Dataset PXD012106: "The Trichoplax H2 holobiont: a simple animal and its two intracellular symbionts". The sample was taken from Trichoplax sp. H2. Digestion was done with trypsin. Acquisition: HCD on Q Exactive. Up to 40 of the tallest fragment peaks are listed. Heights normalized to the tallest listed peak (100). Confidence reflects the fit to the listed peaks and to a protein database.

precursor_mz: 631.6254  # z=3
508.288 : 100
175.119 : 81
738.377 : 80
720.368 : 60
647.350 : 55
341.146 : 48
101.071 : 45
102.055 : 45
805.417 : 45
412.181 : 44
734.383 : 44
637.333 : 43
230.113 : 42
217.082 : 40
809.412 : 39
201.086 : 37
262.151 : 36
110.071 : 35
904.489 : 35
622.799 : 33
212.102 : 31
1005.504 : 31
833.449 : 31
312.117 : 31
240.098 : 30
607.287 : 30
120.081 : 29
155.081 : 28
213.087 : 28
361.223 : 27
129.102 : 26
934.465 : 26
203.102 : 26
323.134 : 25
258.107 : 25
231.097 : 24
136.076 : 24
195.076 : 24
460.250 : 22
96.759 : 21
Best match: VTHENSETDAATEFVSR
Confidence: highly likely, 90%
Modifications: none
Share of listed intensity explained: 38%
Bonds covered: 7 of 16
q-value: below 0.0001
Protein: ADP-ribosylation/Crystallin J1 (TRIADDRAFT_61158, B3SA73)
Residues: 61-77
Observed mass: 1891.854 Da
Order taken from the database: V1-A10
Fragment annotation: 175.119 = y1, 262.151 = y2, 361.223 = y3, 508.288 = y4, 637.333 = y5, 738.377 = y6, 809.412 = y7, 720.368 = y6-H2O, 102.055 = Imm-E, 110.071 = Imm-H, 120.081 = Imm-F
Likely co-fragmented peptide: QEAEASPFVER [z=2] - 258.107 = b2, 647.350 = y5, 734.383 = y6, 805.417 = y7, 934.465 = y8, 1005.504 = y9